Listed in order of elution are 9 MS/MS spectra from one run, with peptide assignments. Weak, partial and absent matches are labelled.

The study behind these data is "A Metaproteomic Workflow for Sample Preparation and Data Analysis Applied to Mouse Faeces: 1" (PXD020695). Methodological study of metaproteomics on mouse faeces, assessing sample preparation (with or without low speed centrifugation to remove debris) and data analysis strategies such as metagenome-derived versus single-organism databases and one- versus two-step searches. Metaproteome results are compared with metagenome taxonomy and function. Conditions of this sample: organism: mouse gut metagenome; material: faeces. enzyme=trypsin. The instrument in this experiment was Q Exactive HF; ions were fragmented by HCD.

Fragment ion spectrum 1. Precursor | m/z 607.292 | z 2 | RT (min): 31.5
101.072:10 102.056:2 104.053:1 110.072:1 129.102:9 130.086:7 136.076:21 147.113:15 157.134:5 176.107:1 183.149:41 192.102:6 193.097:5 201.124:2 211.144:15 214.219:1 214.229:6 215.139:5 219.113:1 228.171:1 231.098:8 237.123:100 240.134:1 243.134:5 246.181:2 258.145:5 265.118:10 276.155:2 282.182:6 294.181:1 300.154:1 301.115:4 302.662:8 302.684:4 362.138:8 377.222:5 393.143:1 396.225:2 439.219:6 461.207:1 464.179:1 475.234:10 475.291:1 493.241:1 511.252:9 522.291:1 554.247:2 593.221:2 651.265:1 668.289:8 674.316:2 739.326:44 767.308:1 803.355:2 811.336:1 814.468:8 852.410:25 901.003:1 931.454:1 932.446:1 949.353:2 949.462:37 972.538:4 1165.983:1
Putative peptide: not identified
Neutral mass: 1212.569 Da

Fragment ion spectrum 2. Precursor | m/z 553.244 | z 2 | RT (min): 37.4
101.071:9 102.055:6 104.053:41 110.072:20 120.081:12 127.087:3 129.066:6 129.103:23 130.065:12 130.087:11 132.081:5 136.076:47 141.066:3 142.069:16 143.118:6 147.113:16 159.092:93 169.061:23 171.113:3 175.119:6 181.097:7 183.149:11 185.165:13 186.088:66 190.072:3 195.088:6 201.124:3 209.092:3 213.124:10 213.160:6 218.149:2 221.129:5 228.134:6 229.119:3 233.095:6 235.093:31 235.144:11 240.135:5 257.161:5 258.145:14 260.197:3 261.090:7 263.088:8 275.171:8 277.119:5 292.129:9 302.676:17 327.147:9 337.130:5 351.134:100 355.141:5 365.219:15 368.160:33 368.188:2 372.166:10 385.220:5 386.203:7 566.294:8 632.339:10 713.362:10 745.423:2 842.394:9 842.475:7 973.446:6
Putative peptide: MMEFYQQK at M+1
ID confidence: 90%
Calculated mass: 1103.4780 Da | Neutral mass: 1104.473 Da (M+1 peak)
Labelled peaks: 101.07 immonium Q, 102.06 immonium E, 104.05 immonium M, 120.08 immonium F, 129.10 y1-H2O, 130.09 y1-NH3, 136.08 immonium Y, 147.11 y1, 235.09 a2, 257.16 y2-H2O, 258.15 y2-NH3, 263.09 b2, 275.17 y2, 385.22 y3-H2O, 386.20 y3-NH3, 566.29 y4, 713.36 y5, 973.45 y7

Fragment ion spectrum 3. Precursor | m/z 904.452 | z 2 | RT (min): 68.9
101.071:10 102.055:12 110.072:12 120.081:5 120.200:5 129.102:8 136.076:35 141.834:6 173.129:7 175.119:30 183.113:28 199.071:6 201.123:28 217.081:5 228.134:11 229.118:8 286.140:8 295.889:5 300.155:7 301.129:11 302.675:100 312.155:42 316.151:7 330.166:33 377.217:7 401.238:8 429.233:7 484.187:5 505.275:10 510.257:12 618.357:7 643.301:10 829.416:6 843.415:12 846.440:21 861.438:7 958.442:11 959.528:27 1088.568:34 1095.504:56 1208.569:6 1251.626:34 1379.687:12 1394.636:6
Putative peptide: ELGLDAIHDTVHEMAR at M+1
ID confidence: 99%
Calculated mass: 1805.8730 Da | Neutral mass: 1806.889 Da (M+1 peak)
Labelled peaks: 102.06 a1, 110.07 immonium H, 175.12 y1, 286.14 internal GLD, 300.16 b3, 316.15 internal DTV, 510.26 b5-H2O, 643.30 y5, 843.42 y7, 958.44 y8, 1095.50 y9, 1208.57 y10, 1394.64 y12

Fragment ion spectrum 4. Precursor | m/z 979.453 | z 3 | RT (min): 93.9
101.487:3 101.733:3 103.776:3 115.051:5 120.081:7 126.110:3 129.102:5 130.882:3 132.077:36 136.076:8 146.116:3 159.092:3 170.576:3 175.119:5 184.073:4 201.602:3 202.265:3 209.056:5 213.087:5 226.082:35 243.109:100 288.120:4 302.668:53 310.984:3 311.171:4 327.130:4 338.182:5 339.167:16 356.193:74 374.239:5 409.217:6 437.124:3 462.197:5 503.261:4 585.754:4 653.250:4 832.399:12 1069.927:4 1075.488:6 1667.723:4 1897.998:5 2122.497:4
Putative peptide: NQLFPDNYYLTNFTENEGTGAHAYR at M+1
ID confidence: 85%
Also possible: none of these, probability 15%
Calculated mass: 2934.3209 Da | Neutral mass: 2935.337 Da (M+1 peak)
Labelled peaks: 120.08 immonium F, 136.08 immonium Y, 175.12 y1, 213.09 internal PD, 226.08 b2-NH3, 243.11 b2, 288.12 internal EGT, 327.13 internal YY, 338.18 y2, 339.17 b3-NH3, 356.19 b3, 409.22 y3, 503.26 b4, 832.40 y8, 1075.49 y10, 1667.72 y15

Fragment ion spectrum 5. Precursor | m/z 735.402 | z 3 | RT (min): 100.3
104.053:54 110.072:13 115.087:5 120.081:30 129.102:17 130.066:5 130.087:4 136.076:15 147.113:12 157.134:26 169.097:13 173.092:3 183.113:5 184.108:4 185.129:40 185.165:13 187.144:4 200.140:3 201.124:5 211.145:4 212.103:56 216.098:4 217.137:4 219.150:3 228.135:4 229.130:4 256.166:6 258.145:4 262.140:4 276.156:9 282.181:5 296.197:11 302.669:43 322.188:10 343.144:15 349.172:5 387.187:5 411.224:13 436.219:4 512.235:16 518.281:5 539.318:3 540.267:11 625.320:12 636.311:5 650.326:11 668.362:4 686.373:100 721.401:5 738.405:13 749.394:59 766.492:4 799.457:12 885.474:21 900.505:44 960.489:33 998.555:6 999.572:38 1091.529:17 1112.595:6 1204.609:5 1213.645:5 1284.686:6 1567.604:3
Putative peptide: IAHVDGGVPNMLVTIPALEEK at M+1
ID confidence: 99%
Calculated mass: 2202.1718 Da | Neutral mass: 2203.184 Da (M+1 peak)
Labelled peaks: 104.05 immonium M, 110.07 immonium H, 129.10 y1-H2O, 130.09 y1-NH3, 147.11 y1, 157.13 a2, 169.10 internal PA, 183.11 internal VT-H2O, 184.11 internal PN-CO, 185.13 b2, 201.12 internal VT, 211.15 internal IP, 212.10 internal PN, 258.15 y2-H2O, 276.16 y2, 282.18 internal IPA, 322.19 b3, 343.14 internal PNM, 387.19 y3-H2O, 411.22 internal PALE, 518.28 y4, 540.27 internal PALEE, 650.33 b7, 668.36 y6-H2O, 686.37 y6, 721.40 a8, 749.39 b8, 799.46 y7, 900.51 y8, 960.49 b10, 999.57 y9, 1091.53 b11, 1204.61 b12

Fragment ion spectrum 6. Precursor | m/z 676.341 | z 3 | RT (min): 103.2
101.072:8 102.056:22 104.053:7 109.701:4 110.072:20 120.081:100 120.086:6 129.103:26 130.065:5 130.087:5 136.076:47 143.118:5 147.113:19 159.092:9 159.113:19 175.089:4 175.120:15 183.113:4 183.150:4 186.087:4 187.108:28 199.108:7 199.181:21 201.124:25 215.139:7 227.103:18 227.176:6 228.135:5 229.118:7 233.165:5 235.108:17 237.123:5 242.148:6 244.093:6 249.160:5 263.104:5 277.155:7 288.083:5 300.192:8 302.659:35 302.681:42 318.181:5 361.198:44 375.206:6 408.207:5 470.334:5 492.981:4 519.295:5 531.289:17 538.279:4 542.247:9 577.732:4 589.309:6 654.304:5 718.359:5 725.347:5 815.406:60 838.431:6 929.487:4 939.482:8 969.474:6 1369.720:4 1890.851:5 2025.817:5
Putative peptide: ELHTFLNNELPEIDWR at M+1
ID confidence: 85%
Also possible: none of these, probability 15%
Calculated mass: 2024.9956 Da | Neutral mass: 2026.001 Da (M+1 peak)
Labelled peaks: 102.06 a1, 110.07 immonium H, 120.08 immonium F, 159.09 immonium W, 175.12 y1, 215.14 a2, 361.20 y2, 375.21 internal FLN, 408.21 y6++, 589.31 y4, 718.36 y5, 815.41 y6, 969.47 b8

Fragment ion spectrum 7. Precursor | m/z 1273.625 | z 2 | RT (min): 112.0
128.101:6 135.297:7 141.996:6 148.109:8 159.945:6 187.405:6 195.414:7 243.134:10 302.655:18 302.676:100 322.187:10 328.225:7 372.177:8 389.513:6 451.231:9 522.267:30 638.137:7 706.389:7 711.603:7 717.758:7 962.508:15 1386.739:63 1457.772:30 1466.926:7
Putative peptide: IEMLEN[Deamidated]DDLAPLIDQEALAEFR
ID confidence: 45%
Also possible: IEMLENDDLAPLIDQ[Deamidated]EALAEFR, probability 10%; IEMLENDDLAPLIDQEALAEFR at M+1, probability 5%; none of these, probability 40%
Neutral mass: 2545.235 Da
Labelled peaks, assuming the first: 243.13 b2, 322.19 y2, 451.23 y3, 522.27 y4, 706.39 y6

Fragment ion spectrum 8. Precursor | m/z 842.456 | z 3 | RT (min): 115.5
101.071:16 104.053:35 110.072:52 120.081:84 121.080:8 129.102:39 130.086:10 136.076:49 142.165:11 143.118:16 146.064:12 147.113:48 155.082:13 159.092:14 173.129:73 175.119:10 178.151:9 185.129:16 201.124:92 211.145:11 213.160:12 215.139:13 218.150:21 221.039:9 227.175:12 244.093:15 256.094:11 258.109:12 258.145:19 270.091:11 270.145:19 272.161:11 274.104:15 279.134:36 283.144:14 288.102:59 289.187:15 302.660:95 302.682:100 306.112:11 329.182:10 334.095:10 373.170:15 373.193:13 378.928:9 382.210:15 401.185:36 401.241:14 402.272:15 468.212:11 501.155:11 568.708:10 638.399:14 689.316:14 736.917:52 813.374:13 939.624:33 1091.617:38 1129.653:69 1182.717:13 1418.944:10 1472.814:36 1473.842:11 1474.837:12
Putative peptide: M[Oxidation]SALLDSAVFPGVQGGPLEHVIAAK at M+2
ID confidence: 90%
Calculated mass: 2522.3203 Da | Neutral mass: 2524.346 Da (M+2 peak)
Labelled peaks: 101.07 immonium Q, 104.05 immonium M, 110.07 immonium H, 120.08 immonium F, 129.10 y1-H2O, 130.09 y1-NH3, 147.11 y1, 201.12 y2-NH3, 218.15 y2, 256.09 internal DSA-H2O, 258.15 internal SAV, 272.16 y3-NH3, 274.10 internal DSA, 288.10 b3-H2O, 289.19 y3, 306.11 b3, 373.17 internal DSAV, 382.21 internal PGVQ, 401.19 b4-H2O, 402.27 y4, 638.40 y6, 736.92 y15++, 1091.62 y11, 1472.81 y15

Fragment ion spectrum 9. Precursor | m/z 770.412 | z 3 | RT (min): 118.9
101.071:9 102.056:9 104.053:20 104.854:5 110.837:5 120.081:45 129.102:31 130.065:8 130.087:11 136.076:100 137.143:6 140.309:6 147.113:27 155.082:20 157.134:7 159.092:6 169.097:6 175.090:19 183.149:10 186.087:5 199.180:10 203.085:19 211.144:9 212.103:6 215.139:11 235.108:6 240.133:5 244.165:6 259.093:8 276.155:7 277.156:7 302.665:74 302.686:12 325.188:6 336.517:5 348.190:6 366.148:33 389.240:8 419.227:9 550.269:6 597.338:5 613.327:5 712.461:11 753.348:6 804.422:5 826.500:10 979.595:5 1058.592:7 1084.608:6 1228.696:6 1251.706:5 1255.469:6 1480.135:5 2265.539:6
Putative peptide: MAYIAYGVNPGLTMNPLLIEK at M+1
ID confidence: 98%
Calculated mass: 2307.2007 Da | Neutral mass: 2308.214 Da (M+1 peak)
Labelled peaks: 102.06 immonium E, 104.05 immonium M, 129.10 y1-H2O, 130.09 y1-NH3, 136.08 immonium Y, 147.11 y1, 155.08 internal PG, 175.09 a2, 183.15 internal PL-CO, 203.09 b2, 211.14 internal PL, 212.10 internal NP, 215.14 internal LT, 235.11 internal AY, 276.16 y2, 277.16 internal YI, 325.19 internal NPL, 348.19 internal AYI, 366.15 b3, 389.24 y3, 419.23 internal AYIA, 550.27 b5, 712.46 y6, 826.50 y7, 1058.59 y9, 1228.70 y11